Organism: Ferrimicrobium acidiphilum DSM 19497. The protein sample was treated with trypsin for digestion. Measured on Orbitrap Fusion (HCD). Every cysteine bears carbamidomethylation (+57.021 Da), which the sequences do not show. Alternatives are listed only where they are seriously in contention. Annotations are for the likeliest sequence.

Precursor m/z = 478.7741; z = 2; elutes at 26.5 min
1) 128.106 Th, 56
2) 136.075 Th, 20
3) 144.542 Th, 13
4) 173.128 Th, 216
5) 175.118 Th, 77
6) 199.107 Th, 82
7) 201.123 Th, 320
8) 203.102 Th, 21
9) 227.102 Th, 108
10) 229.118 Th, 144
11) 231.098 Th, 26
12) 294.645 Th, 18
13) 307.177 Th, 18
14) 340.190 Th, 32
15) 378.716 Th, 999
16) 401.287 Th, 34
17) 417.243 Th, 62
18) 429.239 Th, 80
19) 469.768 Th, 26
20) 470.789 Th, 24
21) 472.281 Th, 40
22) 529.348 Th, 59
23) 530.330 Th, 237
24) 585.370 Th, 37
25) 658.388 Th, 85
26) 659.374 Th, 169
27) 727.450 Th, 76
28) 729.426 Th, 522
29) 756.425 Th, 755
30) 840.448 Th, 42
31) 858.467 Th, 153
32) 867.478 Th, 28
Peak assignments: 175.118 y(1) +R | 417.243 y(3) +LE | 530.330 y(4) +L | 659.374 y(5) +E | 756.425 y(6) +P | 378.716 y(6)²⁺ | 429.239 y(7)²⁺ +T | 201.123 b(2) +VT | 840.448 y(7)-NH3 | 173.128 a(2) | 469.768 prec-H2O²⁺ | 199.107 internal TP | 227.102 internal PE
Candidate: VTPELLER 99%
Mods: none; Molecular formula: C42H73N11O14; Monoisotopic mass: 955.5338 Da; Error: -0.2 ppm; Matched intensity: 69%; Cleavages seen: 6 of 7
Probable co-eluting peptide: VEAEQLLR, charge 2, m/z 479.27; its peaks: 229.118 b(2) | 401.287 y(3) | 529.348 y(4) | 658.388 y(5) | 729.426 y(6) | 858.467 y(7)